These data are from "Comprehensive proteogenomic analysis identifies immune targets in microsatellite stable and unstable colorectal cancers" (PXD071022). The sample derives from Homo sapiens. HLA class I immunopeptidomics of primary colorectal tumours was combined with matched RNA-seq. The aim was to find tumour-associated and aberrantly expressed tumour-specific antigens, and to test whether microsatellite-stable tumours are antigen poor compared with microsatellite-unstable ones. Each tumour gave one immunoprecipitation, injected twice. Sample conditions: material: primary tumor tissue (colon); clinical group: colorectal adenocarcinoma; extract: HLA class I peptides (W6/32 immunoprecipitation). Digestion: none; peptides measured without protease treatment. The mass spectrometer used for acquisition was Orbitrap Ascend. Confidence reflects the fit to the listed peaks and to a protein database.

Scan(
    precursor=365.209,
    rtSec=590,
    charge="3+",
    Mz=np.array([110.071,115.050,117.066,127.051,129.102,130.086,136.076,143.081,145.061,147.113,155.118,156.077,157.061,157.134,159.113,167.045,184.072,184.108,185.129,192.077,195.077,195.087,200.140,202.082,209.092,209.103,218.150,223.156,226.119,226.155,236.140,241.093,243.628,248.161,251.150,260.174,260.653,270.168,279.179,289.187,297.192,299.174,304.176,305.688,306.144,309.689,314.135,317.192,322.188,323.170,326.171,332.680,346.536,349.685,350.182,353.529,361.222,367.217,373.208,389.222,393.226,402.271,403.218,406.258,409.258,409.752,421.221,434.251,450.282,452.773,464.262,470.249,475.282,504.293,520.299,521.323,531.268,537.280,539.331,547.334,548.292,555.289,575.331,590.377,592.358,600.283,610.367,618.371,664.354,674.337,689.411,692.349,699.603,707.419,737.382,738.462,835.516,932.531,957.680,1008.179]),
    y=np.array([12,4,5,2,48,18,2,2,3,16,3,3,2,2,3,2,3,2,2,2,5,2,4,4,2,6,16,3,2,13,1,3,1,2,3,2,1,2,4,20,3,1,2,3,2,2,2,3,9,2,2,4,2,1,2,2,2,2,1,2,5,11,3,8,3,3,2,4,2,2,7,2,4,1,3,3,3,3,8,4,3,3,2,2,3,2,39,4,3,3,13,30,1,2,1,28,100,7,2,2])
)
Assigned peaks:
147.113 y1+
218.150 y2+
289.187 y3+
402.271 y4+
539.331 y5+
270.168 y5++
610.367 y6+
305.688 y6++
738.462 y7+
835.516 y8+
279.179 y8+++
475.282 y9++
317.192 y9+++
145.061 b2+
555.289 b6+
692.349 b7+
403.218 b8++
129.102 y1-H2O+
130.086 y1-NH3+
200.140 y2-H2O+
361.222 y7-NH3++
409.752 y8-NH3++
932.531 y9-NH3+
127.051 b2-H2O+
241.093 b3-H2O+
537.280 b6-H2O+
674.337 b7-H2O+
117.066 a2+
664.354 a7+
143.081 internal AA
157.134 internal IA-CO
184.072 internal SN-H2O
185.129 internal IA
202.082 internal SN
209.103 internal AH
223.156 internal HI-CO
226.155 internal PK
251.150 internal HI
297.192 internal PKA
322.188 internal AHI
393.226 internal AHIA
434.251 internal PKAH
450.282 internal KAHI
547.334 internal PKAHI
618.371 internal PKAHIA
110.071 immonium H
Proposed peptide: GSNPKAHIAAK, confident, 99%
Elemental formula: C47H80N16O14 | Calculated mass: 1092.6040 Da | Explained intensity: 78% | Backbone bonds with an ion: 9 of 10 | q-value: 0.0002 | Source protein: Golgi-specific brefeldin A-resistance guanine nucleotide exchange factor 1 (GBF1, Q92538) | Species: Homo sapiens